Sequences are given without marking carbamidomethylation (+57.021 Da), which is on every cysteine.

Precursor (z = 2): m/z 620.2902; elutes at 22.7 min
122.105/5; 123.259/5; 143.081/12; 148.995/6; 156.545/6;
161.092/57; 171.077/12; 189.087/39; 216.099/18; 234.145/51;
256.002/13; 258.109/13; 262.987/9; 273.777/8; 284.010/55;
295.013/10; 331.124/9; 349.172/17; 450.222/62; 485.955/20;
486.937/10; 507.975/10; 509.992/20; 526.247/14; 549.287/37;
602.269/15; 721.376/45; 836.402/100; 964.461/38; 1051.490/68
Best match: TSSQDTAVTDSK 99%
PTMs: none
Calculated monoisotopic mass: 1238.5626 Da
Error: +2.6 ppm
Share of listed intensity explained: 74%
Bond coverage: 8 of 11
Ions assigned: 161.092 a2 | 171.077 b2-H2O | 189.087 b2 | 216.099 internal-SQ | 234.145 y2 | 258.109 b3-H2O | 331.124 internal-SQD | 349.172 y3 | 450.222 y4 | 526.247 y10 2+ | 549.287 y5 | 721.376 y7 | 836.402 y8 | 964.461 y9 | 1051.490 y10

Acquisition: Organism of origin: Homo sapiens. Fragmentation was carried out by HCD.